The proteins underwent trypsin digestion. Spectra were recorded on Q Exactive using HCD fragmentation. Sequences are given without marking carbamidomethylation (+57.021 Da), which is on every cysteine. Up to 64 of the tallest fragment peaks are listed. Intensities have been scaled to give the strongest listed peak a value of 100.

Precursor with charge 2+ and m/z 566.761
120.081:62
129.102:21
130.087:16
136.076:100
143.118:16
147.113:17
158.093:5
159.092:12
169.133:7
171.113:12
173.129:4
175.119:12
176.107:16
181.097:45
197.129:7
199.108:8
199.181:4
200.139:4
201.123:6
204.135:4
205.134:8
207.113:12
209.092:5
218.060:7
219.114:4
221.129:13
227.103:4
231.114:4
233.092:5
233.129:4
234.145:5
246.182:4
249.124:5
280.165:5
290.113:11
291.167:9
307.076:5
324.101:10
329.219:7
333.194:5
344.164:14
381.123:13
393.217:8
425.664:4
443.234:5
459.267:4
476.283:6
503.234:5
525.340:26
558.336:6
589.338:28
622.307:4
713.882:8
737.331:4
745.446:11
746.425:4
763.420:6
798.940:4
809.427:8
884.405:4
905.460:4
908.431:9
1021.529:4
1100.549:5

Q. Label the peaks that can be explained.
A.
147.113	y1
246.182	y2
393.217	y3
589.338	y5
809.427	y7
324.101	b2
381.123	b3
129.102	y1-H2O
130.087	y1-NH3
329.219	y3-CH4SO
525.340	y5-CH4SO
905.460	y8-CH4SO
344.164	internal PVM(ox)
443.234	internal PVM(ox)V
136.076	imm(Y)

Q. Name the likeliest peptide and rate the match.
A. YCGYPVM(ox)VK (99%)

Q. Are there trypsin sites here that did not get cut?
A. It has none.

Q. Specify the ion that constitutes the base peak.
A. Assignment for m/z 136.076: imm(Y), i.e. the immonium ion of tyrosine.